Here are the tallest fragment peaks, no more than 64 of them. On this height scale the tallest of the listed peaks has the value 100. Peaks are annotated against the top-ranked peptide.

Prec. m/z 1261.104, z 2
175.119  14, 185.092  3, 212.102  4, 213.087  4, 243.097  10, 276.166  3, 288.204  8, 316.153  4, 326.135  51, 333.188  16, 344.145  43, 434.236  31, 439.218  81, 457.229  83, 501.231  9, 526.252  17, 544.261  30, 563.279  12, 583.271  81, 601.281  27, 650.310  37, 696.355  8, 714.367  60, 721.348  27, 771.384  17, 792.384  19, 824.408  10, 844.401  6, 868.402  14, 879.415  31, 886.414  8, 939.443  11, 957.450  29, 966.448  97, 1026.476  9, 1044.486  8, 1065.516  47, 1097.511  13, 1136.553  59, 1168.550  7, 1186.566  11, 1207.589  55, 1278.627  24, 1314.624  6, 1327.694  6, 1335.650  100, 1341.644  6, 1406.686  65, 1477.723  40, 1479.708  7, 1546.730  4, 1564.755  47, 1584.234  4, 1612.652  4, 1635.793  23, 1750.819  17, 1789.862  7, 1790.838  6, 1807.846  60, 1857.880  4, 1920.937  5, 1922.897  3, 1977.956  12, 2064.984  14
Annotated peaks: 175.119: y1 +R, 276.166: y2 +T, 333.188: y3 +G, 434.236: y4 +T, 563.279: y5 +E, 650.310: y6 +S, 721.348: y7 +A, 792.384: y8 +A, 879.415: y9 +S, 966.448: y10 +S, 1065.516: y11 +V, 1136.553: y12 +A, 1207.589: y13 +A, 1278.627: y14 +A, 1335.650: y15 +G, 1406.686: y16 +A, 1477.723: y17 +A, 1564.755: y18 +S, 1635.793: y19 +A, 1750.819: y20 +D, 1807.846: y21 +G, 1920.937: y22 +L, 1977.956: y23 +G, 2064.984: y24 +S, 243.097: b2 +(+42.01)-AE, 344.145: b3 +T, 457.229: b4 +L, 544.261: b5 +S, 601.281: b6 +G, 714.367: b7 +L, 771.384: b8 +G, 886.414: b9 +D, 957.450: b10 +A, 1044.486: b11 +S, 1186.566: b13 +AA, 1314.624: b15 +GA, 326.135: b3-H2O, 439.218: b4-H2O, 526.252: b5-H2O, 583.271: b6-H2O, 696.355: b7-H2O, 868.402: b9-H2O, 939.443: b10-H2O, 1026.476: b11-H2O, 1097.511: b12-H2O, 1168.550: b13-H2O, 316.153: a3
Putative peptide: (+42.01)-AETLSGLGDASAAGAAAVSSAASETGTR
Confidence: very high
Alternative assignments: -
Elemental formula: C101H169N31O44 | Calculated mass: 2520.1940 Da | Share of listed intensity explained: 94% | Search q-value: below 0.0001 | Precursor neutral mass: 2520.193 Da | Order not fixed by the main ion series: A1-E2

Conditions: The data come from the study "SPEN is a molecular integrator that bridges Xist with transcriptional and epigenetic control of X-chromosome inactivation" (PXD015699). The biological source of the sample is Mus musculus. The sample: material: nuclear extract; extract: GFP-trap immunoprecipitate. Enzymatic digestion was performed using trypsin. The instrument was Q Exactive HF-X, and the fragmentation method was HCD.